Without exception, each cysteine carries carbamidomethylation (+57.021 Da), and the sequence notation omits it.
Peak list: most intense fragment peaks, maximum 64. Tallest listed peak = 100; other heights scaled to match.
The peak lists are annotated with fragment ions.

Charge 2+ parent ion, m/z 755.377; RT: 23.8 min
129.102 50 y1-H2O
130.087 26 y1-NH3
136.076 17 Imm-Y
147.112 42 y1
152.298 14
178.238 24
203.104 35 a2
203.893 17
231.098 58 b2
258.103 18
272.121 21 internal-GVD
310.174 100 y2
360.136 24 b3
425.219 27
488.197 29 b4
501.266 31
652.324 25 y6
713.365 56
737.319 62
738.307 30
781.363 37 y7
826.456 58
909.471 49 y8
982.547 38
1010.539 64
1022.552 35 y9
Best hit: TEEQLKEAGVDYK (confidence 99%)
Calculated monoisotopic mass: 1508.7359 Da; Bonds covered: 8 of 12; Measured neutral mass: 1508.739 Da; Residues whose order the peaks leave open: T1-E2, A8-D11

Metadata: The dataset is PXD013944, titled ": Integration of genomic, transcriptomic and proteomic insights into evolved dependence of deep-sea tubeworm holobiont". The sample: organism: Paraescarpia echinospica with endosymbiont; material: trophosome; setting: deep-sea cold seep. Enzyme: trypsin. Instrument | LTQ Orbitrap.